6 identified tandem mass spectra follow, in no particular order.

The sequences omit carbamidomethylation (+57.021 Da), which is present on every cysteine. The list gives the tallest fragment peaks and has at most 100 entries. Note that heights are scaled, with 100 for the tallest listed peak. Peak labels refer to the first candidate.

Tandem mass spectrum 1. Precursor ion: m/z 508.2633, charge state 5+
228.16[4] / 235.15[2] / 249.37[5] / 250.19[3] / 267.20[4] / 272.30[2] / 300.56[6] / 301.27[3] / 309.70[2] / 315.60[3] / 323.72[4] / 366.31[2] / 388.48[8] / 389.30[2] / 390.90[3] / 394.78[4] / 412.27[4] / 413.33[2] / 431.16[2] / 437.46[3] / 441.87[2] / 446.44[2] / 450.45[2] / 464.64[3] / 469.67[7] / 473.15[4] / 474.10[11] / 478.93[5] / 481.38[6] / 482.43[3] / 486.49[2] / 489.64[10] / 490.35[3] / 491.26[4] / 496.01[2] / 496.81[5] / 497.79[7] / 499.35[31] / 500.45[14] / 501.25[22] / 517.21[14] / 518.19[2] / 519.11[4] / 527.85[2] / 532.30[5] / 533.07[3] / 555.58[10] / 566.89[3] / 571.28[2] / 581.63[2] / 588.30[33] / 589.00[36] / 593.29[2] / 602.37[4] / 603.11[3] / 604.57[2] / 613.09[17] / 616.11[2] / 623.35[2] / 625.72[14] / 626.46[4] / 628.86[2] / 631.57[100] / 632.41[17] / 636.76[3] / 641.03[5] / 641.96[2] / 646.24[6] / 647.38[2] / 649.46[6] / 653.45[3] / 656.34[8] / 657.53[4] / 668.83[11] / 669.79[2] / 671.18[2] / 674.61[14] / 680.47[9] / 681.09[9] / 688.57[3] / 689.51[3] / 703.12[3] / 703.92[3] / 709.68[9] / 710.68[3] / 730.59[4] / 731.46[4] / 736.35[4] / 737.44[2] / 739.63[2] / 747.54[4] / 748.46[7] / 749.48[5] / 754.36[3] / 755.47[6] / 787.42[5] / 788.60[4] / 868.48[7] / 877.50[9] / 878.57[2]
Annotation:
y4 or b7^2+ 388.48
b4 412.27
y13^3+ 474.10
b5 499.35
b5 iso1 500.45
y5 or y14^3+ 517.21
y15^3+ 555.58
y16^3+ 588.30
y17^3+ 631.57
b18^3+ or y18-18^3+ 674.61
y18^3+ 680.47
y19^3+ 709.68
Best match: KGPESFEVDEHPKPQTTLEGLAK (good)
Modified residues: none | Bonds covered: 6 of 22 | Measured neutral mass: 2536.280 Da

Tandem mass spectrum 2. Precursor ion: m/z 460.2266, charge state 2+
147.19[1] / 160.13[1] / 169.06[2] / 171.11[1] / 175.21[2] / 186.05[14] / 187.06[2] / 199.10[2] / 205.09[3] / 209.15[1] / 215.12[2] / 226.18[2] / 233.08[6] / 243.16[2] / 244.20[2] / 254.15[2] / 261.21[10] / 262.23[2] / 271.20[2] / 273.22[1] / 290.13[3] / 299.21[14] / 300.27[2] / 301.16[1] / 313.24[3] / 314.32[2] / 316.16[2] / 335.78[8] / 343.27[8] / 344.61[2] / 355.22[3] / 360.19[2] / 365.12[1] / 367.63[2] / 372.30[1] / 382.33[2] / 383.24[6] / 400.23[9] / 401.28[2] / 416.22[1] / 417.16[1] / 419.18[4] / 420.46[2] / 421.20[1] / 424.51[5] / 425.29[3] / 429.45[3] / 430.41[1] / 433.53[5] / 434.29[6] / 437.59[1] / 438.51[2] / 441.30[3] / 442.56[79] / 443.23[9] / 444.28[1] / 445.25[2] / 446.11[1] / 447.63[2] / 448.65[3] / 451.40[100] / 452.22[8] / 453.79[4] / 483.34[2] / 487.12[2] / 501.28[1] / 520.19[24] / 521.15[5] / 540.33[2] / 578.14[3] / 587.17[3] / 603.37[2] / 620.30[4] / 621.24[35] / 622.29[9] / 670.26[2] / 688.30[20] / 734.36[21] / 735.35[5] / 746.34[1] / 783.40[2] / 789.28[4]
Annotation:
b2 186.05
a3 271.20
y2 290.13
b3 299.21
b4-17 383.24
b4 400.23
b4 iso1 401.28
y3 419.18
parent-18^2+ 451.40
y4 520.19
y4 iso1 521.15
y5 621.24
y5 iso1 622.29
y6 734.36
y6 iso1 735.35
Best match: ANLTTEDR (firm)
Modified residues: none | Bonds covered: 5 of 7 | Measured neutral mass: 918.439 Da

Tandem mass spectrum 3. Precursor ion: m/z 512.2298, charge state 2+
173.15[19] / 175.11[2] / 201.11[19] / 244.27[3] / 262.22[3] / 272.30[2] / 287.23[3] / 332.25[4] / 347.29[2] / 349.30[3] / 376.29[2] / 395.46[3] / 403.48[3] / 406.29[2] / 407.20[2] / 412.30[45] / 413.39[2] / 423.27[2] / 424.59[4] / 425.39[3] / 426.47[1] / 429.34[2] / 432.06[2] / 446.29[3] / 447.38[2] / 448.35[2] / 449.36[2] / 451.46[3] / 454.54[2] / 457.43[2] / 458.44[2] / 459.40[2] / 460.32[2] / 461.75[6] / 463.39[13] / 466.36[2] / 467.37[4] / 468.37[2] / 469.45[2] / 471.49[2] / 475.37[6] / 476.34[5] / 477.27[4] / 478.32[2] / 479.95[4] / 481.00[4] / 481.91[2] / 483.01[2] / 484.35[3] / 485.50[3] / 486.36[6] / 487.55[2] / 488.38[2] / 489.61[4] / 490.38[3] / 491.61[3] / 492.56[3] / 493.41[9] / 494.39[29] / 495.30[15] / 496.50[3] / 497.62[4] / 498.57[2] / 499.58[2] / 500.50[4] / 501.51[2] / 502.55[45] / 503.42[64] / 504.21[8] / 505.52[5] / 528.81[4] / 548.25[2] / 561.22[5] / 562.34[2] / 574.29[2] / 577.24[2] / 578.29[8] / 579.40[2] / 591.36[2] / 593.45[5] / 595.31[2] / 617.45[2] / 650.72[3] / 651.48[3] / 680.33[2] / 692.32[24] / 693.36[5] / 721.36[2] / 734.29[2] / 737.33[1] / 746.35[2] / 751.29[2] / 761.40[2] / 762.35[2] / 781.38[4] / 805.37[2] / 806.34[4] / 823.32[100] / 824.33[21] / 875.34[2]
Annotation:
a2 173.15
y1 175.11
b2 201.11
y2 262.22
y3 349.30
y7^2+ 412.30
y4 463.39
parent-18^2+ 503.42
y5 578.29
y5 iso1 579.40
y6 692.32
y6 iso1 693.36
y7-17 806.34
y7 823.32
y7 iso1 824.33
Best match: TVMNDNSSR (firm)
Modified residues: none | Bonds covered: 7 of 8 | Measured neutral mass: 1022.445 Da

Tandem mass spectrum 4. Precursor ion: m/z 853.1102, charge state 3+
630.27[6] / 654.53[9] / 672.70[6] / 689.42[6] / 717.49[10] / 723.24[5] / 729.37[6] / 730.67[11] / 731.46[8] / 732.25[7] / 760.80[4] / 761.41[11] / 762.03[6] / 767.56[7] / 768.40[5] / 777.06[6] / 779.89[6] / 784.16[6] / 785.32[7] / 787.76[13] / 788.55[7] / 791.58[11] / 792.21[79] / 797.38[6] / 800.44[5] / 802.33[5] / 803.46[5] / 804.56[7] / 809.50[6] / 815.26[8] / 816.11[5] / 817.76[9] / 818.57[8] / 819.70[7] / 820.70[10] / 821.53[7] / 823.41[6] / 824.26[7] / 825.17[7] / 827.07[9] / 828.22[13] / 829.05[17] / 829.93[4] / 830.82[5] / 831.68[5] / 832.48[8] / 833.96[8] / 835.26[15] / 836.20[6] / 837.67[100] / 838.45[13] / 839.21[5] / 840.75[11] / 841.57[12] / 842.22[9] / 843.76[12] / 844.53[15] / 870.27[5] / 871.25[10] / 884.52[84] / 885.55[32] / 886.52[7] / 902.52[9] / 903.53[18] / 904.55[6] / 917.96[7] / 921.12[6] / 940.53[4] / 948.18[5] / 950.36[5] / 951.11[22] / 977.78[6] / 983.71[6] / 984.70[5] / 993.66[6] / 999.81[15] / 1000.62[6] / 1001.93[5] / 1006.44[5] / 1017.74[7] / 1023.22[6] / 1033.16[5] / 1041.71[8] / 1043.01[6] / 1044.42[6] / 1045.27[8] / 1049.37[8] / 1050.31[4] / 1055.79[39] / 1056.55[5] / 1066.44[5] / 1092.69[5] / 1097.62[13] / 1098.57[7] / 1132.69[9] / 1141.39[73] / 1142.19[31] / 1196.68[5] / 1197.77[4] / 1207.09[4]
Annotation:
b5 630.27
b14^2+ or y7 787.76
b15^2+ 837.67
b7 842.22
y8 884.52
y8 iso1 885.55
y10 1097.62
y10 iso1 1098.57
y11 1196.68
y11 iso1 1197.77
Best match: LKVECPDPTASYVNVPETSPLLK (firm)
Modified residues: only the fixed ones | Bonds covered: 5 of 22 | Measured neutral mass: 2556.309 Da

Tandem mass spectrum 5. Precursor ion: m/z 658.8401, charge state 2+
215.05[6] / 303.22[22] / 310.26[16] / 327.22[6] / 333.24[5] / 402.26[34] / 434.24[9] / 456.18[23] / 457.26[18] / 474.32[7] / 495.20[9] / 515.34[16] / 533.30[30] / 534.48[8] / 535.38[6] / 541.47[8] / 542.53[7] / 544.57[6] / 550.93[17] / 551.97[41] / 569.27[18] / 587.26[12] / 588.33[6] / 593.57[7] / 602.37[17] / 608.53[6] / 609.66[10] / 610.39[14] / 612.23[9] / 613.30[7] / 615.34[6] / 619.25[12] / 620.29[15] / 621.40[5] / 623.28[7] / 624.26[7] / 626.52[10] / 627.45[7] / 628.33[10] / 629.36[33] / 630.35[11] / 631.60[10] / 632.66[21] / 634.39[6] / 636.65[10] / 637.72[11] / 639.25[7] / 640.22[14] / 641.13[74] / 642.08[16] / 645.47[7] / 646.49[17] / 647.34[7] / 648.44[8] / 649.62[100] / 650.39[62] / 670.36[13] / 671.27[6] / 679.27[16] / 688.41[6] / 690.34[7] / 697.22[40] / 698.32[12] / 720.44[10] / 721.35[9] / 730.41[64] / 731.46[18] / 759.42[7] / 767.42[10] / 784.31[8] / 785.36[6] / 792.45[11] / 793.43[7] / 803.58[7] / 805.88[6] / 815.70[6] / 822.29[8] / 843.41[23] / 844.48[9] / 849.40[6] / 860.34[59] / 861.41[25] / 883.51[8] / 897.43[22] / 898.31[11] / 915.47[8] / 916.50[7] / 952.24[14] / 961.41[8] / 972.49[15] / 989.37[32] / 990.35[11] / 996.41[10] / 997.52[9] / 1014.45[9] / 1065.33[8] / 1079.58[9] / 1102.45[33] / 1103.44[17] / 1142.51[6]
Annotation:
y2 303.22
b3-18 327.22
y3 402.26
b4-18 456.18
b4 474.32
y4 515.34
y9^2+ 550.93
b5-18 569.27
b5 587.26
b5 iso1 588.33
y5 629.36
y5 iso1 630.35
parent-18^2+ 649.62
b6-18 670.36
b6 688.41
y6 730.41
y6 iso1 731.46
b7-18 784.31
y7 843.41
y7 iso1 844.48
b8-18 897.43
b8-18 iso1 898.31
b8 915.47
y8 972.49
b9-18 996.41
b9 1014.45
b10 1142.51
Best match: ESQELTNLVQR (good)
Modified residues: none | Bonds covered: 9 of 10 | Measured neutral mass: 1315.666 Da

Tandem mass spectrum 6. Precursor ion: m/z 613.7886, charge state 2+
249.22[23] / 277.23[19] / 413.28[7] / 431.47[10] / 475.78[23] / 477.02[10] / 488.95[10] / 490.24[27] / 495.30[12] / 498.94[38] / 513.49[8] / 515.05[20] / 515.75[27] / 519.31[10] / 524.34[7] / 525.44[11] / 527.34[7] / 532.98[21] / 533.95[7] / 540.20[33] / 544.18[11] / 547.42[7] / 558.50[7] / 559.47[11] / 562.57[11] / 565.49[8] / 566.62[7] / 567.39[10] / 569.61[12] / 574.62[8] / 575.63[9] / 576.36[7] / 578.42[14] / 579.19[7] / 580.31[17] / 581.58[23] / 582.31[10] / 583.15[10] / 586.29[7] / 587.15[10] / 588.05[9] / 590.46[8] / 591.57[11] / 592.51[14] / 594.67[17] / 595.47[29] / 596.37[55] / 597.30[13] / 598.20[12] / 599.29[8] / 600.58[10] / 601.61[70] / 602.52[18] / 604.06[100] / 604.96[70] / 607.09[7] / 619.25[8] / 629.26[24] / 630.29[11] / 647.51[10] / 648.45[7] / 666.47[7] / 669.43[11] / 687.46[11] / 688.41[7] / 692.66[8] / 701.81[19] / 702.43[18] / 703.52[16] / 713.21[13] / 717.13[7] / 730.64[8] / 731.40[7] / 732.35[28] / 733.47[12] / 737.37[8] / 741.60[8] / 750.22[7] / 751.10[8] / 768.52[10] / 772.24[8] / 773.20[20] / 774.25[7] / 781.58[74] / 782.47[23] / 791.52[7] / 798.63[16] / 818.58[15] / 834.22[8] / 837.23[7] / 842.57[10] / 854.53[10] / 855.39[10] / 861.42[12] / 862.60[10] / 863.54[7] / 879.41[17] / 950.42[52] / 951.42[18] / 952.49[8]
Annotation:
a2 249.22
b2 277.23
y4 490.24
b4 495.30
y5 619.25
y6 732.35
y6 iso1 733.47
b6 737.37
y7 879.41
y8 950.42
y8 iso1 951.42
Best match: YLAM[+15.9949]IEGEER (good)
Modified residues: oxidation on M4 | Bonds covered: 5 of 9 | Measured neutral mass: 1225.563 Da

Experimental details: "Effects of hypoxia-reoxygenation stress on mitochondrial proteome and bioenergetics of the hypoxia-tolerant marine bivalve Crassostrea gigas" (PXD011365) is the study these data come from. The sample comes from Magallana gigas. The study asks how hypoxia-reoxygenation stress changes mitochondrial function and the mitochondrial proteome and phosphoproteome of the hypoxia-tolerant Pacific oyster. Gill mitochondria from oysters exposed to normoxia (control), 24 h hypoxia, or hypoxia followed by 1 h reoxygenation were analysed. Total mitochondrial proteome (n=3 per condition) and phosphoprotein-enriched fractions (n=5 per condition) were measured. Enzymatic digestion was performed using trypsin. Fragments were measured at unit resolution, so match them within 0.5 m/z.